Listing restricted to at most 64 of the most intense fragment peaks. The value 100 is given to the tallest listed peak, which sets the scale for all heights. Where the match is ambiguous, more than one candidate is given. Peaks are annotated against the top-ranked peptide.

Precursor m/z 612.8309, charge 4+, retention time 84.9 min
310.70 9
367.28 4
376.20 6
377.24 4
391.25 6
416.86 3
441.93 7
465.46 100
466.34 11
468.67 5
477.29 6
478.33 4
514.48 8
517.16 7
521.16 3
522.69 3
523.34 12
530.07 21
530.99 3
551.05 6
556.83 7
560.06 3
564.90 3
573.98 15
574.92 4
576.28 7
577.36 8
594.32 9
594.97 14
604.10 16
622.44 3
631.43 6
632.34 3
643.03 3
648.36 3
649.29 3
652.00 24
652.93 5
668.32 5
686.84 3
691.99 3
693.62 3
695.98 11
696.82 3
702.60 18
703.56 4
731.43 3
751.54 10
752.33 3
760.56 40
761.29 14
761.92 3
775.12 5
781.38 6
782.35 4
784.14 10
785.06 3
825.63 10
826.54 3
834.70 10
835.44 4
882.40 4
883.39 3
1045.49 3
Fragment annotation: y4(2+) (465.46); b12(2+) (760.56); y7(2+) (652.00); y5(2+) (530.07); y8(2+) (702.60); b9(2+) (573.98); b8(2+) or y9(3+) (523.34); b11(2+) (695.98); y10(2+) (834.70); b12-H2O(2+) (751.54); y9(2+) (784.14); y10-H2O(2+) (825.63); y6(2+) or y11(3+) (594.32); b8-H2O(2+) (514.48); b10(2+) (631.43); b6 (781.38); y1 (376.20); b5 (668.32); b7 (882.40); b4 (521.16); b8 (1045.49)
Peptide: RGFC[Carbamidomethyl]FITYTDEEPVK[TMT6plex]K[TMT6plex]
Reliability: 99%
Other candidates: n/a
Elemental formula: C106[13C]8H176N24[15N]2O31S; Monoisotopic mass: 2447.2925 Da; Error: +0.8 ppm; Bond coverage: 10 of 15; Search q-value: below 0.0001; Protein: Heterogeneous nuclear ribonucleoprotein D-like (HNRNPDL, O14979); Location: 274-289; Taxon: Homo sapiens; Precursor neutral mass: 2447.294 Da; Order not shown by the fragments: R1-C4, P13-K15

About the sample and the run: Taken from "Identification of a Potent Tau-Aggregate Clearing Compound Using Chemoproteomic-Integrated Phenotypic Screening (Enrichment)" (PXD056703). Taxon: Homo sapiens. Chemoproteomic target identification for a tau-aggregate clearing compound: SH-SY5Y cells were treated with photoaffinity/alkyne probe compounds with or without excess competitor compound, and probe-labelled proteins were enriched and quantified by TMT multiplexing. The study aims to find the protein targets (e.g. ER thioredoxin-domain proteins) that mediate tau aggregate clearance. The sample: strain: SH-SY5Y; material: cell lysate; extract: streptavidin enrichment of probe-labelled proteins. Proteins were cut into peptides with trypsin. Fragmentation by CID; spectra measured on Orbitrap Fusion Lumos. Fragment m/z values are accurate only to about 0.5.